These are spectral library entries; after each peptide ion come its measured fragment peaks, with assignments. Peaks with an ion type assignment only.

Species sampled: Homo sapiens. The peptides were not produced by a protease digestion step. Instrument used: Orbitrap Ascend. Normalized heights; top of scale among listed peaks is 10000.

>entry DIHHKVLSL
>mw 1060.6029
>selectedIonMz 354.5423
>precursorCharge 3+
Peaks
201.124/10000 a2
702.406/4150 a6
110.071/3435 imm. H
366.178/3052 b3
815.489/2537 y7-18
132.102/2522 y1
712.389/2269 b6-18
275.125/2123 HH internal
902.522/1990 a8
503.237/1986 b4
219.134/1876 y2
730.399/1506 b6
631.332/1425 b5
833.500/1409 y7
930.517/1147 b8
266.161/919 HK internal
348.166/911 b3-18
475.241/904 a4
Est. probability: 99%

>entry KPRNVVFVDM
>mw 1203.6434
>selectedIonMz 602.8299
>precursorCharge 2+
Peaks
841.504/10000 b7
1055.602/9927 b9
1204.656/9873 precursor
940.574/9648 b8
694.436/3550 b6
912.579/3411 a8
265.085/2413 y2
1076.556/1219 y9
120.081/1146 imm. F
219.149/850 VF-28 internal
595.369/784 b5
347.723/774 b6(2+)
150.058/724 y1
215.103/587 VD internal
247.145/567 VF internal
593.823/547 precursor-18(2+)
364.155/480 y3
362.172/476 FVD internal
666.440/394 a6
412.743/361 b7-17(2+)
Est. probability: 99%

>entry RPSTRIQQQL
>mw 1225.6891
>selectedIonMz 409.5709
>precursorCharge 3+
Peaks
839.482/10000 b7
967.544/9702 b8
939.549/6592 a8
1067.608/6392 a9
1095.603/6230 b9
822.462/3013 b7-17
1078.576/2773 b9-17
598.346/2571 b5
811.490/2542 a7
950.518/2328 b8-17
711.428/1663 b6
243.134/1078 y2-17
132.102/897 y1
254.162/587 b2
683.431/567 a6
694.401/458 b6-17
242.150/420 y2-18
Est. probability: 99%

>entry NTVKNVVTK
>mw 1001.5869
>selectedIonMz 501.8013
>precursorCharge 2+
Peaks
1002.596/10000 precursor
493.288/1175 precursor-17(2+)
129.102/554 y1-18
787.510/427 y7
248.161/392 y2
688.438/391 y6
130.087/216 y1-17
656.375/187 b6
147.114/186 y1
188.104/181 a2
444.782/147 y8(2+)
216.099/142 b2
Est. probability: 99%

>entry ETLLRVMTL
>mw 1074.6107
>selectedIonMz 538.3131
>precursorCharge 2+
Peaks
825.465/10000 b7-18
926.514/9483 b8-18
845.529/6627 y7
233.149/6026 y2
843.475/4811 b7
619.361/4729 y5
694.428/3964 b6-18
595.355/2986 b5-18
732.445/2789 y6
944.525/1936 b8
714.430/1885 y6-18
132.102/1877 y1
215.139/1225 y2-18
601.349/1221 y5-18
712.437/1116 b6
Est. probability: 99%